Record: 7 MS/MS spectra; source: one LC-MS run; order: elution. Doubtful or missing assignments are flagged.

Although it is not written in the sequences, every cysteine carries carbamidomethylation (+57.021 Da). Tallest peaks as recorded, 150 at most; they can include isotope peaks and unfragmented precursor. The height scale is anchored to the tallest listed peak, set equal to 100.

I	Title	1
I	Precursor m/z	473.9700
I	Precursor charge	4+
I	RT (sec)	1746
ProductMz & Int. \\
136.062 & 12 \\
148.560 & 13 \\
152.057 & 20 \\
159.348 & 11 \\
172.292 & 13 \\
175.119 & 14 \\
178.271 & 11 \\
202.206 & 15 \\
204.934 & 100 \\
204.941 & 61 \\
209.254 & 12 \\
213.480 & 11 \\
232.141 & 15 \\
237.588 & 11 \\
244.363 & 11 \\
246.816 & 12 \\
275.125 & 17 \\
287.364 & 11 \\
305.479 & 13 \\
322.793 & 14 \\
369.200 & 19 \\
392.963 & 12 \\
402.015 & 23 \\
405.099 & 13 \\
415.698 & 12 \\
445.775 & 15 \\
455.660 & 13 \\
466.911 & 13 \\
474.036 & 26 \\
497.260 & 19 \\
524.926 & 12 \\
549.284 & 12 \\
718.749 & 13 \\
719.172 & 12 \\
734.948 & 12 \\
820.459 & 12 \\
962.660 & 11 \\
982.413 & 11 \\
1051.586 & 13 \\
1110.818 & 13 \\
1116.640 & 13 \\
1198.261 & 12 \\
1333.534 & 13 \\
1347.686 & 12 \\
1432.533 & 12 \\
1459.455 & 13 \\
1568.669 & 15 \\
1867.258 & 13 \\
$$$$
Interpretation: HHFEDRENSMIQHGR, probable, 90%
Modifications: none
Formula: C78H117N29O25S
Theoretical neutral mass: 1891.8496 Da
Matched intensity: 11%
Peaks accounted for: 175.119 (y1), 232.141 (y2), 369.200 (y3), 497.260 (y4), 275.125 (b2)

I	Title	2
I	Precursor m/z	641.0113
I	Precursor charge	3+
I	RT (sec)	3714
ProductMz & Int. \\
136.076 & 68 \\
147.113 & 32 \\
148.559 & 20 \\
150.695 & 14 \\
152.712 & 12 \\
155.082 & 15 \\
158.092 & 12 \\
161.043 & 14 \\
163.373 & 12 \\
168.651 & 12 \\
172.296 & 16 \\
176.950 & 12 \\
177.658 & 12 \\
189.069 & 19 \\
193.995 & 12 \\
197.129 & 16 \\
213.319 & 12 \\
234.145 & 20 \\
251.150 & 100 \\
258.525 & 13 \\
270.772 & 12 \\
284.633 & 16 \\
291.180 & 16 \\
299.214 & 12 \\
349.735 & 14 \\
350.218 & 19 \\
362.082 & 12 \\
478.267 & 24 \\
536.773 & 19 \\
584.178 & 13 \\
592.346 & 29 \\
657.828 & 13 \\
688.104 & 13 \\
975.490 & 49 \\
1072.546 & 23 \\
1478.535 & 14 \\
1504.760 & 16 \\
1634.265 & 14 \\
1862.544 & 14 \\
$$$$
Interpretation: LHVIEVGTPPTGNQPFSK, probable, 90%
Modifications: none
Formula: C87H137N23O26
Theoretical neutral mass: 1920.0105 Da
Matched intensity: 40%
Peaks accounted for: 147.113 (y1), 234.145 (y2), 478.267 (y4), 975.490 (y9), 1072.546 (y10), 536.773 (y10++), 251.150 (b2), 350.218 (b3), 592.346 (b5)

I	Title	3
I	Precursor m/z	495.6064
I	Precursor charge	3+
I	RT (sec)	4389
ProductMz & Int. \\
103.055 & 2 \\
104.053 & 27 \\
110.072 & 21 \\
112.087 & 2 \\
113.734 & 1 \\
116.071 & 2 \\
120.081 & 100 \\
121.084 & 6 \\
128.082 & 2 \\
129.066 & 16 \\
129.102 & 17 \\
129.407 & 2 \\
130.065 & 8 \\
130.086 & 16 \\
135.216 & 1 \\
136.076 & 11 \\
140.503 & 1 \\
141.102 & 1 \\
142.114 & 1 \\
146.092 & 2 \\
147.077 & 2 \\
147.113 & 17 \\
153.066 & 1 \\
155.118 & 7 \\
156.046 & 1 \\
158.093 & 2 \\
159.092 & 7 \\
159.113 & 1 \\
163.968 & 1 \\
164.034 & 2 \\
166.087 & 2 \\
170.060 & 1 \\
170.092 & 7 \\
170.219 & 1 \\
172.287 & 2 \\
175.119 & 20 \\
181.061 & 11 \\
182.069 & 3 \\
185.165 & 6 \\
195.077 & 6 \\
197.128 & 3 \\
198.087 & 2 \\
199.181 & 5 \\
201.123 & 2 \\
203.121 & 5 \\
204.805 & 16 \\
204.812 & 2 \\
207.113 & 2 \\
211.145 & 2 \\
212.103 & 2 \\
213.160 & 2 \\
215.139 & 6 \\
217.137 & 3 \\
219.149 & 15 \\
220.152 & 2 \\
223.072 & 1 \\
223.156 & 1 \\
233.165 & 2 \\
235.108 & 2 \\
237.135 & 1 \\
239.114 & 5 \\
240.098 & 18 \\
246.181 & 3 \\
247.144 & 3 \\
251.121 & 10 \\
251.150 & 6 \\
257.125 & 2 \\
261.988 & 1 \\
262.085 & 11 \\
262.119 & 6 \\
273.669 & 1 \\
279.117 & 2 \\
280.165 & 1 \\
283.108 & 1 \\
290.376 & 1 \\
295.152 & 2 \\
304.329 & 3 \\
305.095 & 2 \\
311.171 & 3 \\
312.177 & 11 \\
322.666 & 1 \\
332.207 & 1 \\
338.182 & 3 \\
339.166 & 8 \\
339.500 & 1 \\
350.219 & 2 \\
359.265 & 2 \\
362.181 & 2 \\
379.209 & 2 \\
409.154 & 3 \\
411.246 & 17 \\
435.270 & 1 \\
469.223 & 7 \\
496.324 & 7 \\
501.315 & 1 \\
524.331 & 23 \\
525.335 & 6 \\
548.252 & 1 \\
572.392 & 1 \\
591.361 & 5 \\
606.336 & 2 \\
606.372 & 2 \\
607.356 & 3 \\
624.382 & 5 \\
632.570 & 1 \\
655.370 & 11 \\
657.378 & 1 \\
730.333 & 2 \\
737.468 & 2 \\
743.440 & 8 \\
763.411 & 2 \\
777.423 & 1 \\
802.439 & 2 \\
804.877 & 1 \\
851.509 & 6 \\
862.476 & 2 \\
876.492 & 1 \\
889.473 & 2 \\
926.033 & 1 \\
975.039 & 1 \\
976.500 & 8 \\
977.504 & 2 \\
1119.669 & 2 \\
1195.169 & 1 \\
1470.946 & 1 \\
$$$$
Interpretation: QQVMFNLQHLVK, secure, 99%
Modifications: none
Formula: C67H109N19O17S
Theoretical neutral mass: 1483.7970 Da
Matched intensity: 41%
Peaks accounted for: 147.113 (y1), 246.181 (y2), 359.265 (y3), 624.382 (y5), 737.468 (y6), 851.509 (y7), 257.125 (b2), 129.102 (y1-H2O), 130.086 (y1-NH3), 607.356 (y5-NH3), 606.336 (y10-NH3++), 239.114 (b2-H2O), 240.098 (b2-NH3), 338.182 (b3-H2O), 339.166 (b3-NH3), 469.223 (b4-H2O), 730.333 (b6-H2O), 350.219 (internal-HLV), 379.209 (internal-LQH), 104.053 (Imm-M), 110.072 (Imm-H), 120.081 (Imm-F), 121.084 (Imm-F isotope)
Probable second peptide in the scan: NM[+15.9949]FVSSFMLVHR [z=3] - 175.119 (y1), 262.085 (b2), 312.177 (y2), 409.154 (b3), 411.246 (y3), 524.331 (y4), 655.370 (y5), 802.439 (y6), 889.473 (y7), 976.500 (y8)

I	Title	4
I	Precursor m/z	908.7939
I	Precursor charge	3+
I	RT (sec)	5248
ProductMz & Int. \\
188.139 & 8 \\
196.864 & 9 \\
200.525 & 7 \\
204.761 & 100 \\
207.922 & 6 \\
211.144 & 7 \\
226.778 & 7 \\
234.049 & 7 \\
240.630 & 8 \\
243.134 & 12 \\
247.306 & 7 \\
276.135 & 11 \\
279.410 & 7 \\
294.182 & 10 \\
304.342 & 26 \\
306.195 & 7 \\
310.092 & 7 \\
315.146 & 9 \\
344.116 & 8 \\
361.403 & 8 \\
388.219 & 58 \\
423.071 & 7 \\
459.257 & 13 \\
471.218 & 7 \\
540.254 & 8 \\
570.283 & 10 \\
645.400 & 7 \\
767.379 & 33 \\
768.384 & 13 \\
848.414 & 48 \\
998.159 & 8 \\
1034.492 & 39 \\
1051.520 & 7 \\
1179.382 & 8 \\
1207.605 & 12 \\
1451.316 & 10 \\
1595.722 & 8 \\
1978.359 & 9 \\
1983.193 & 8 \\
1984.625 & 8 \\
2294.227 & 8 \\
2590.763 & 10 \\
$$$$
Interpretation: NRGPDQVPLTEIEIQWPYEAPSGK, probable, 90%
Modifications: none
Formula: C122H186N32O39
Theoretical neutral mass: 2723.3555 Da
Matched intensity: 39%
Peaks accounted for: 388.219 (y4), 459.257 (y5), 848.414 (y8), 1034.492 (y9), 540.254 (b5), 767.379 (b7), 1207.605 (b11), 570.283 (y6-H2O), 768.384 (b7 isotope)

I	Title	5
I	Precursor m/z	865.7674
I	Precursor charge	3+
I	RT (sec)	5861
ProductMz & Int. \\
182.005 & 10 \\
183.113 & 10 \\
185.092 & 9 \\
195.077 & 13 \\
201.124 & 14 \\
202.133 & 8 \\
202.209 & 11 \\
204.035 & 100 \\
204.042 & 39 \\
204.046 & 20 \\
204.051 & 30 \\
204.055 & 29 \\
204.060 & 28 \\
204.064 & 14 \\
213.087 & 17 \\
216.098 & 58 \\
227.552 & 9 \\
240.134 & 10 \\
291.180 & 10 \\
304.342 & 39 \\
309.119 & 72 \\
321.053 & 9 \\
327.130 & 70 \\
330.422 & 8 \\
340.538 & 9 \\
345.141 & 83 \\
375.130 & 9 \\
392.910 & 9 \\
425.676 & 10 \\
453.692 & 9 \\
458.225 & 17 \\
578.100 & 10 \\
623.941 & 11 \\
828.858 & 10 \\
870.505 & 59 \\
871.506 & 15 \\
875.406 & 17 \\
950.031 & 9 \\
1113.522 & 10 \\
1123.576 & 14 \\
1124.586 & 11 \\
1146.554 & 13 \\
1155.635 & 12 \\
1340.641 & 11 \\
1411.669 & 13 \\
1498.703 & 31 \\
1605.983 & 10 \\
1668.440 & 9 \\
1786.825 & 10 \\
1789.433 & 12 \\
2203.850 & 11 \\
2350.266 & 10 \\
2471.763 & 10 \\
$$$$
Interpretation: [+42.0106]-STNLPSITQLSAGHATVYENFFR, probable, 90%
Modifications: acetylation on the N-terminus
Formula: C116H175N31O37
Theoretical neutral mass: 2594.2765 Da
Matched intensity: 30%
Peaks accounted for: 875.406 (y6), 1146.554 (y9), 1340.641 (y11), 1411.669 (y12), 1498.703 (y13), 345.141 (b3), 458.225 (b4), 213.087 (b2-H2O), 327.130 (b3-H2O), 216.098 (internal-SAG)

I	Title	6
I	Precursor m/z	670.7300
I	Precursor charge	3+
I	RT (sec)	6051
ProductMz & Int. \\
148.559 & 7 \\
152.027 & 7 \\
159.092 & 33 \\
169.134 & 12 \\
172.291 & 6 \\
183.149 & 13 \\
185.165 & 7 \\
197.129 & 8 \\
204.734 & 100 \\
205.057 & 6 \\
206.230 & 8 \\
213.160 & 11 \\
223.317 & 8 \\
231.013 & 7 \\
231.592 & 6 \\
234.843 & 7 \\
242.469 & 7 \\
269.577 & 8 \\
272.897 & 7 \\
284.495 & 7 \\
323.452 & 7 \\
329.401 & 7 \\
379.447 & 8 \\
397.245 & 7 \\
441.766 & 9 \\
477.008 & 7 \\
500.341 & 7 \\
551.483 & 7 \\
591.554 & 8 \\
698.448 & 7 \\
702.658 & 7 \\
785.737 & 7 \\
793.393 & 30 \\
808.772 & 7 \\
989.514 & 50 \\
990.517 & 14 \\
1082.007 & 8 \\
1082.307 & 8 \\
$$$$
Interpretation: VLLSTLAIPIPVSLSETEK, uncertain, 60%
Peaks accounted for: 793.393 (y7), 989.514 (y9), 213.160 (b2), 698.448 (b7), 185.165 (a2), 397.245 (internal-IPVS), 990.517 (y9 isotope)

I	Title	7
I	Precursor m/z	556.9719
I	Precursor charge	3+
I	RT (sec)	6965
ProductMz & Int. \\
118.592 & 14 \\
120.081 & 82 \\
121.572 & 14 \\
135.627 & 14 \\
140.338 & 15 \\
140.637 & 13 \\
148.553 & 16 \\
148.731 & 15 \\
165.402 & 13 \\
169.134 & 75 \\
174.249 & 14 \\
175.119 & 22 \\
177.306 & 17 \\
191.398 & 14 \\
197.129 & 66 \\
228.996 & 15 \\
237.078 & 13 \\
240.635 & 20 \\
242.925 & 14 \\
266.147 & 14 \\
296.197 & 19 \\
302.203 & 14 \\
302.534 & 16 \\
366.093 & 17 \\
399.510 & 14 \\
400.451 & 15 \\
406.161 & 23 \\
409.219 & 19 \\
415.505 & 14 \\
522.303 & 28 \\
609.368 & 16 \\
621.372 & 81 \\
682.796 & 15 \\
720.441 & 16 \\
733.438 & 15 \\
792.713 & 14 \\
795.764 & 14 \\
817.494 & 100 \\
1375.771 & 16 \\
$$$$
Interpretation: ISFEEFVPVVLSFR, probable, 90%
Modifications: none
Formula: C81H121N17O21
Theoretical neutral mass: 1667.8923 Da
Matched intensity: 42%
Peaks accounted for: 175.119 (y1), 409.219 (y3), 522.303 (y4), 621.372 (y5), 720.441 (y6), 817.494 (y7), 296.197 (internal-VPV), 406.161 (internal-FEE), 120.081 (Imm-F)

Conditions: Digestion was done with trypsin. What were the spectra measured on? Q Exactive.